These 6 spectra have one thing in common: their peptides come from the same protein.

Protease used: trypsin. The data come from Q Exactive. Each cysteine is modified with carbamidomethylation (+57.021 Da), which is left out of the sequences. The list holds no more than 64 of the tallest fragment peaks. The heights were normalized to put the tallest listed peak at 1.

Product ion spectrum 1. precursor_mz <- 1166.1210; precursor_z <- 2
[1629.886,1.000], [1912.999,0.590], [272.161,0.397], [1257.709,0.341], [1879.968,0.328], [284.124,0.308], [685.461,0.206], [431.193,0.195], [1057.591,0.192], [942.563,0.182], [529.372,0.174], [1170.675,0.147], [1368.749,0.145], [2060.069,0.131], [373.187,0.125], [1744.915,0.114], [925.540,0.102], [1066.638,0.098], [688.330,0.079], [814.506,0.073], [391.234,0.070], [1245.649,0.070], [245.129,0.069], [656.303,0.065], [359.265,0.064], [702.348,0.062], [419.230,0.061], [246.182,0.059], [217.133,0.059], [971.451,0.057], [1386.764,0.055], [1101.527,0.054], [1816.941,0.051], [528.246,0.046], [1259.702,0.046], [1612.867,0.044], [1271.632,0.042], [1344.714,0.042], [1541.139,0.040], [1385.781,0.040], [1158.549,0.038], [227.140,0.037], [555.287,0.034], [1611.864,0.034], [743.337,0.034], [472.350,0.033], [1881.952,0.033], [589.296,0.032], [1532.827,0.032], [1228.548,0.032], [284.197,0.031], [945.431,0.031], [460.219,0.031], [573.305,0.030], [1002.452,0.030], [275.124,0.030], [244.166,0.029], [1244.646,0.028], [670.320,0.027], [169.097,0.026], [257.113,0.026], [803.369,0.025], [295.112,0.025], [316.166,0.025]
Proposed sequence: TGIFPADPFQSLDQEGVGLLVK, probability 0.99
Fragment ions: 169.097 is internal PA; 217.133 is internal FP-CO; 244.166 is a3; 245.129 is internal FP; 246.182 is y2; 272.161 is b3; 284.124 is internal PAD; 284.197 is internal GLL; 316.166 is internal FPA; 359.265 is y3; 373.187 is internal PFQ; 391.234 is a4; 419.230 is b4; 431.193 is internal FPAD; 460.219 is internal PFQS; 472.350 is y4; 528.246 is internal PADPF; 529.372 is y5; 573.305 is internal PFQSL; 656.303 is internal PADPFQ; 685.461 is y7; 688.330 is internal PFQSLD; 702.348 is b7; 814.506 is y8; 925.540 is y9-NH3; 942.563 is y9; 1057.591 is y10; 1170.675 is y11; 1257.709 is y12; 1368.749 is y13-NH3; 1532.827 is y14; 1611.864 is y15-H2O; 1612.867 is y15-NH3; 1629.886 is y15; 1744.915 is y16; 1912.999 is y18; 2060.069 is y19

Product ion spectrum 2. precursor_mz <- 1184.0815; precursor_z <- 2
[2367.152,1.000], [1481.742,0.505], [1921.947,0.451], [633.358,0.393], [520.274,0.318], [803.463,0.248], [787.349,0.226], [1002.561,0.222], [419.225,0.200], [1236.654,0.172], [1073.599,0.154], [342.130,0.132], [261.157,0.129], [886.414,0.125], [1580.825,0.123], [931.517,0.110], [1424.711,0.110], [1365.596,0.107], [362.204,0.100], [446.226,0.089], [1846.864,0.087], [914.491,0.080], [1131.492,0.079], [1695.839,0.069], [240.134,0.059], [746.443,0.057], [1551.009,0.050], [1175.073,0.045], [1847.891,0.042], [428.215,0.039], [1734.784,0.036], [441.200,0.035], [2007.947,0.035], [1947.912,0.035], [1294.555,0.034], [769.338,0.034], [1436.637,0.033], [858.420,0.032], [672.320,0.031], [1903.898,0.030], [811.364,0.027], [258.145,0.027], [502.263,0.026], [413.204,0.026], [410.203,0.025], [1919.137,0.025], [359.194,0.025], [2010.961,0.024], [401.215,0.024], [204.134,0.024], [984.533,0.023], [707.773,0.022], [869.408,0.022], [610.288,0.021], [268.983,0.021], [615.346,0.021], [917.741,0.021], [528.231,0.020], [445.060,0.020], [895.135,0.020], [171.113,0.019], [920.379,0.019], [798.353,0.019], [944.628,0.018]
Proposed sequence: KETSPEDVGGMYAAQGILTGTGGK, probability 0.99
Fragment ions: 171.113 is internal GI; 204.134 is y2; 240.134 is b2-H2O; 258.145 is b2; 261.157 is y3; 342.130 is internal PED; 359.194 is b3; 362.204 is y4; 401.215 is y5-H2O; 419.225 is y5; 428.215 is b4-H2O; 441.200 is internal PEDV; 446.226 is b4; 502.263 is y6-H2O; 520.274 is y6; 615.346 is y7-H2O; 633.358 is y7; 672.320 is b6; 746.443 is y8; 769.338 is b7-H2O; 787.349 is b7; 803.463 is y9; 811.364 is b16^2+; 858.420 is a8; 886.414 is b8; 914.491 is y10-NH3; 931.517 is y10; 1002.561 is y11; 1073.599 is y12; 1131.492 is b11; 1175.073 is parent-H2O^2+; 1236.654 is y13; 1294.555 is b12; 1365.596 is b13; 1424.711 is y15; 1436.637 is b14; 1481.742 is y16; 1580.825 is y17; 1695.839 is y18; 1734.784 is b17; 1847.891 is b18; 1921.947 is y20; 2367.152 is parent

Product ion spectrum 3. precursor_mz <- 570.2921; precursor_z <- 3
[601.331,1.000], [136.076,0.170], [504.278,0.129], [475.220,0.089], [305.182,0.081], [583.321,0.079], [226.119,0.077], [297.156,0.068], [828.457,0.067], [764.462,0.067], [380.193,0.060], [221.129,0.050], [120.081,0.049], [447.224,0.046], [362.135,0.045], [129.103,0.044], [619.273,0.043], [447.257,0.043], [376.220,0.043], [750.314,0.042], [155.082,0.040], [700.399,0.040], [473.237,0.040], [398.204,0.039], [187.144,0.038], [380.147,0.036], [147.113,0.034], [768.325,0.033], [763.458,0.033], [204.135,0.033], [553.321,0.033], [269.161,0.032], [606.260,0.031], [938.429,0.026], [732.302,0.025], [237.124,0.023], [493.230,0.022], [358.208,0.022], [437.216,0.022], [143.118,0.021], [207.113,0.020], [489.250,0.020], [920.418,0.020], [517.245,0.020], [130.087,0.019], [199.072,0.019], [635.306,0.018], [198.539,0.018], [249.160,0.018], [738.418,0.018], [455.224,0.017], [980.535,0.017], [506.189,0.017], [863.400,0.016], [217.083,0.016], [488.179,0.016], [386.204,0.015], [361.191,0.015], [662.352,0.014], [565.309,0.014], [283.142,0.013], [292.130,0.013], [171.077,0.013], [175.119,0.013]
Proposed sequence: ESYIMSGIGAVPGAATGK, probability 0.99
Fragment ions: 129.103 is y1-H2O; 130.087 is y1-NH3; 136.076 is Y immonium; 147.113 is y1; 155.082 is internal PG; 199.072 is b2-H2O; 204.135 is y2; 217.083 is b2; 226.119 is internal PGA; 297.156 is internal PGAA; 305.182 is y3; 358.208 is y4-H2O; 362.135 is b3-H2O; 376.220 is y4; 380.147 is b3; 398.204 is internal PGAAT; 447.257 is y5; 455.224 is internal PGAATG; 475.220 is b4-H2O; 493.230 is b4; 504.278 is y6; 583.321 is y7-H2O; 601.331 is y7; 606.260 is b5-H2O; 700.399 is y8; 750.314 is b7-H2O; 768.325 is b7; 828.457 is y10; 863.400 is b8-H2O; 920.418 is b9-H2O; 938.429 is b9

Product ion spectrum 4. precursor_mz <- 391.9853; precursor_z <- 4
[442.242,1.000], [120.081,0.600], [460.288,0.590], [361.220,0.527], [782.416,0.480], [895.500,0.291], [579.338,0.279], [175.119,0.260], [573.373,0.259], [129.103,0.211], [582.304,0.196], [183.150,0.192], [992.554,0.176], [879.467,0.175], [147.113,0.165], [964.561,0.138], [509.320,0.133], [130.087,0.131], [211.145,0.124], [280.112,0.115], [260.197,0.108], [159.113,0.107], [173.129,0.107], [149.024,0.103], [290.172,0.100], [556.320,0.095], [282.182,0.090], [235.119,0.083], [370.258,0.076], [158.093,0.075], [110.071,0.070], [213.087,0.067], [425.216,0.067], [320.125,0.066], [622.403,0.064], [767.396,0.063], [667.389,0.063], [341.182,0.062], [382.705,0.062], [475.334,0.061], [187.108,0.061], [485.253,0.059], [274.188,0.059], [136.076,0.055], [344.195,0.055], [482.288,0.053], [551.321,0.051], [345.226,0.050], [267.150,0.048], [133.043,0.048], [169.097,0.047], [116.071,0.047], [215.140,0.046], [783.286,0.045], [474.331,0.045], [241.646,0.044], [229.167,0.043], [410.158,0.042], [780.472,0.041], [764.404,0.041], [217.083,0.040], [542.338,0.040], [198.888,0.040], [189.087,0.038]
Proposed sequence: RLGDPKDPLLVSVR, probability 0.99
Fragment ions: 158.093 is y1-NH3; 159.113 is internal VS-CO; 169.097 is internal VS-H2O; 175.119 is y1; 183.150 is internal PL-CO; 187.108 is internal VS; 211.145 is internal PL; 213.087 is internal DP; 274.188 is y2; 341.182 is internal DPK; 344.195 is y3-NH3; 361.220 is y3; 382.705 is b7-H2O^2+; 425.216 is b4-NH3; 442.242 is b4; 460.288 is y4; 551.321 is internal PKDPL; 573.373 is y5; 667.389 is b6; 764.404 is b7-H2O; 782.416 is b7; 879.467 is b8; 964.561 is a9; 992.554 is b9

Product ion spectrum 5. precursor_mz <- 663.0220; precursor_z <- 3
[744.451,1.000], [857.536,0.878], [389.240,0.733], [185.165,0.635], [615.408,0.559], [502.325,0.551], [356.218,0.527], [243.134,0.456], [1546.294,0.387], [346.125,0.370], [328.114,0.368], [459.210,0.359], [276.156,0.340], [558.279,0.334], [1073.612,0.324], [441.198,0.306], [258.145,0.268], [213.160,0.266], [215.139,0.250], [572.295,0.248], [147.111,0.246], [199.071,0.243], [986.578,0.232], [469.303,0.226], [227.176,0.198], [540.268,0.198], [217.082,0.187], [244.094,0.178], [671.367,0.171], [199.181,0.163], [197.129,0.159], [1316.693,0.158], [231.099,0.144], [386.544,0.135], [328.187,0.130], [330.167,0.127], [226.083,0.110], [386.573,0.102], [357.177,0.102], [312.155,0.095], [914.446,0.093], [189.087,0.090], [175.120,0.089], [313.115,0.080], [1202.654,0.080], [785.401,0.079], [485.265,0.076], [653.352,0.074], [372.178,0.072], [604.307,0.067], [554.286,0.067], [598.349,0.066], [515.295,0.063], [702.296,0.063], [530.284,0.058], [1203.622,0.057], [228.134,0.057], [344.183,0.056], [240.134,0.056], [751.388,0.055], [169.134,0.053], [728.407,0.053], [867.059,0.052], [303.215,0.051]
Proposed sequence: VLDTEINESELEIIIEK, probability 0.99
Fragment ions: 147.111 is y1; 185.165 is a2; 189.087 is internal DT-CO; 199.071 is internal DT-H2O; 199.181 is internal II-CO; 213.160 is b2; 215.139 is internal EI-CO; 217.082 is internal DT; 226.083 is internal NE-H2O; 227.176 is internal II; 228.134 is internal IN; 231.099 is internal TE; 243.134 is internal EI; 244.094 is internal NE; 258.145 is y2-H2O; 276.156 is y2; 312.155 is internal LDT-H2O; 328.114 is internal DTE-H2O; 328.187 is b3; 330.167 is internal LDT; 344.183 is internal TEI; 346.125 is internal DTE; 356.218 is internal LEI; 357.177 is internal EIN; 372.178 is internal ELE; 389.240 is y3; 459.210 is internal LDTE; 469.303 is internal LEII; 502.325 is y4; 530.284 is a5; 540.268 is b5-H2O; 558.279 is b5; 615.408 is y5; 653.352 is b6-H2O; 671.367 is b6; 744.451 is y6; 785.401 is b7; 857.536 is y7; 914.446 is b8; 986.578 is y8; 1073.612 is y9; 1202.654 is y10; 1316.693 is y11

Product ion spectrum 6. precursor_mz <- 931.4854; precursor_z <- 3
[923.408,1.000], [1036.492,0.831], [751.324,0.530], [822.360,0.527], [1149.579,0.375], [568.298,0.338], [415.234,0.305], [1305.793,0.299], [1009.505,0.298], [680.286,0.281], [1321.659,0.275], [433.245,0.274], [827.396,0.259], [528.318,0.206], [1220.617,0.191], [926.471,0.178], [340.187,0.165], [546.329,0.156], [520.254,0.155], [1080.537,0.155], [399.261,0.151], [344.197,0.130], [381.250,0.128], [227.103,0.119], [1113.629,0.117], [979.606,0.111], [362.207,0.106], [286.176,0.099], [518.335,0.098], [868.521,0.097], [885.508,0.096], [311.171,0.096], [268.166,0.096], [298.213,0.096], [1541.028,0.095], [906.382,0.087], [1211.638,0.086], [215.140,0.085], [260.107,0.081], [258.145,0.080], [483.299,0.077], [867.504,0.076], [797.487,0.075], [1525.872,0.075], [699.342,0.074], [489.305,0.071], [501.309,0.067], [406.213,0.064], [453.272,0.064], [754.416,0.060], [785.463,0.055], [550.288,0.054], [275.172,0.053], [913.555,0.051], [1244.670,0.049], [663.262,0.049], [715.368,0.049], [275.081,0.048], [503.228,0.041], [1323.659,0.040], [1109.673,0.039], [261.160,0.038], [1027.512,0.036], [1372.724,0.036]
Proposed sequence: LAITFPEILDMQVTAIITAACNMQK, probability 0.99
Fragment ions: 215.140 is internal IT; 227.103 is internal PE; 258.145 is y2-NH3; 260.107 is internal MQ; 268.166 is internal AIT-H2O; 275.081 is internal CN; 275.172 is y2; 286.176 is internal AIT; 298.213 is b3; 340.187 is internal PEI; 344.197 is internal ITF-H2O; 362.207 is internal ITF; 381.250 is b4-H2O; 399.261 is b4; 406.213 is y3; 433.245 is internal AITF; 453.272 is internal PEIL; 503.228 is y4-NH3; 518.335 is a5; 520.254 is y4; 528.318 is b5-H2O; 546.329 is b5; 568.298 is internal PEILD; 663.262 is y5-NH3; 680.286 is y5; 699.342 is internal PEILDM; 751.324 is y6; 754.416 is b7-H2O; 822.360 is y7; 867.504 is b8-H2O; 885.508 is b8; 906.382 is y8-NH3; 923.408 is y8; 1036.492 is y9; 1113.629 is b10; 1149.579 is y10; 1220.617 is y11; 1244.670 is b11; 1321.659 is y12; 1372.724 is b12
Likely co-fragmented peptide: NANLSELPFGLLGYPVLQAADILLPR, charge 3, m/z 932.19; its peaks: 797.487 is y7; 868.521 is y8; 1109.673 is y10; 1305.793 is y12; 1525.872 is y14

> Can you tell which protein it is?
Pyruvate, phosphate dikinase (ppdK, A0A0B7GVS2, Treponema phagedenis).

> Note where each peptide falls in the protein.
RLGDPKDPLLVSVR (85-98), VLDTEINESELEIIIEK (182-198), ESYIMSGIGAVPGAATGK (405-422), KETSPEDVGGMYAAQGILTGTGGK (446-469), LAITFPEILDMQVTAIITAACNMQK (687-711), TGIFPADPFQSLDQEGVGLLVK (812-833).

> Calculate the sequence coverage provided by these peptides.
Of the 896 residues in the protein, the peptides cover 120, or 13%.